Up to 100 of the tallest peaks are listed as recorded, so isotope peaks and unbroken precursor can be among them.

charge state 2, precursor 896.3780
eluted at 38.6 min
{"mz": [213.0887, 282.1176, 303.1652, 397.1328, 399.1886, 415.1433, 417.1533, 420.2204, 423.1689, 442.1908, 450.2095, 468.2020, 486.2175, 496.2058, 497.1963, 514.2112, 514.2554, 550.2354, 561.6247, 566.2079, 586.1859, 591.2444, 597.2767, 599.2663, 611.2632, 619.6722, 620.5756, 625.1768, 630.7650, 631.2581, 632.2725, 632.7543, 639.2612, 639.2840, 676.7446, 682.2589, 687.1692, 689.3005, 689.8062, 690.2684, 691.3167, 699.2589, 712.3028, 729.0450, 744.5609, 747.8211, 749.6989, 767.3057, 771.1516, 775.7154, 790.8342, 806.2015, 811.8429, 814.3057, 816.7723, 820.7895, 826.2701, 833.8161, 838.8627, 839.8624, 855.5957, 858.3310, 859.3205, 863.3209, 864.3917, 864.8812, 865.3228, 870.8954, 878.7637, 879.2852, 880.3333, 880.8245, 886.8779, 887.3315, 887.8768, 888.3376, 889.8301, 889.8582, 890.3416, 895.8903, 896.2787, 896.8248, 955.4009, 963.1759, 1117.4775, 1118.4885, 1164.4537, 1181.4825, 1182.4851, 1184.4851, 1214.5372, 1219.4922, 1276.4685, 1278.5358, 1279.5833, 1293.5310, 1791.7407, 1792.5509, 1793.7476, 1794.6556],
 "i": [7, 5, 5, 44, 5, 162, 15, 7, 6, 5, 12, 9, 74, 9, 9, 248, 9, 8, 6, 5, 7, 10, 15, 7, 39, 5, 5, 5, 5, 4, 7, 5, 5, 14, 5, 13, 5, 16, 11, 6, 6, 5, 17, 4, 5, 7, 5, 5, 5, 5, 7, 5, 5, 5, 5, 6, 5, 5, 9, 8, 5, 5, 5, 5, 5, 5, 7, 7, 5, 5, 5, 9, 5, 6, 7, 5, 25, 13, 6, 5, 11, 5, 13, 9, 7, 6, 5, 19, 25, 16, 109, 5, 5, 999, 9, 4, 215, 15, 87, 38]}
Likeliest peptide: DPSDVPPENEDFM[+15.9949]QR
Reliability: 99%
Mods: oxidation on M13
Monoisotopic mass: 1790.7417 Da
Matched intensity: 77%
Observed mass: 1790.741 Da
Assignments: 1278.5358 [y10], 514.2112 [b5], 1791.7407 [prec], 415.1433 [b4], 1214.5372 [y10-CH4SO], 486.2175 [a5], 397.1328 [b4-H2O], 611.2632 [b6], 1182.4851 [y9 isotope], 1181.4825 [y9], 712.3028 [y5], 689.3005 [y11++], 597.2767 [y4], 682.2589 [PPENED internal], 450.2095 [y3], 689.8062 [y11++ isotope], 591.2444 [y9++], 496.2058 [b5-H2O], 838.8627 [y14++], 213.0887 [b2], 1117.4775 [y9-CH4SO], 423.1689 [FM[+15.9949]Q internal], 1118.4885 [y9-CH4SO isotope], 630.7650 [y10-H2O++], 1164.4537 [y9-NH3], 631.2581 [y10-NH3++]

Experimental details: Digestion protease: trypsin. Mass spectrometer: timsTOF Pro.